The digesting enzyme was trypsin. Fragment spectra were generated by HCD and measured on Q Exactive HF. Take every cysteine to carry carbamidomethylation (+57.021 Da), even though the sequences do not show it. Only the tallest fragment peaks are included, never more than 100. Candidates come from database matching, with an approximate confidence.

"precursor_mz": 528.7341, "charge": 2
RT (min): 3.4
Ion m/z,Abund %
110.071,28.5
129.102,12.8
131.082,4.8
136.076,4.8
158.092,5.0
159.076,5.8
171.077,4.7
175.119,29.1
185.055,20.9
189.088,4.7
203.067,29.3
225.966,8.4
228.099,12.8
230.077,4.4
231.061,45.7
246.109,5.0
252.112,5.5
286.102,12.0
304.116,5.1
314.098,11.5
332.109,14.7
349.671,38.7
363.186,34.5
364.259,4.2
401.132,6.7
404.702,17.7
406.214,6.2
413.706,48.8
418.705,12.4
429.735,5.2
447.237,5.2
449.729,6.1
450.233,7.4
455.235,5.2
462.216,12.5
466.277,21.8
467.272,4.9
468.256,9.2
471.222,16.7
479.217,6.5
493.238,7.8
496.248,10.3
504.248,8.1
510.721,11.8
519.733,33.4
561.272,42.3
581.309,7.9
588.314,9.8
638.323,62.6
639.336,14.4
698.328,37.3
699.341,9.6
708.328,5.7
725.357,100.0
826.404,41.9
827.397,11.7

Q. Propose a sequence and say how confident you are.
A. DDTSGDYKR
Match confidence: secure, 99%

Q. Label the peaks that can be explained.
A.
175.119 → y1 +R
466.277 → y3 +YK
581.309 → y4 +D
638.323 → y5 +G
725.357 → y6 +S
363.186 → y6(2+)
826.404 → y7 +T
413.706 → y7(2+)
471.222 → y8(2+) +D
231.061 → b2 +DD
332.109 → b3 +T
158.092 → y1-17
708.328 → y6-17
404.702 → y7-18(2+)
462.216 → y8-18(2+)
314.098 → b3-18
401.132 → b4-18
203.067 → a2
304.116 → a3
519.733 → precursor-18(2+)
171.077 → TS-18 internal
189.088 → TS internal
228.099 → TSG-18 internal
246.109 → TSG internal
136.076 → imm. Y

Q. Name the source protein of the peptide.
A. Annexin (F2P81_007755, A0A6A4T6A8), residues 337 to 345 (shared; other genes: 2).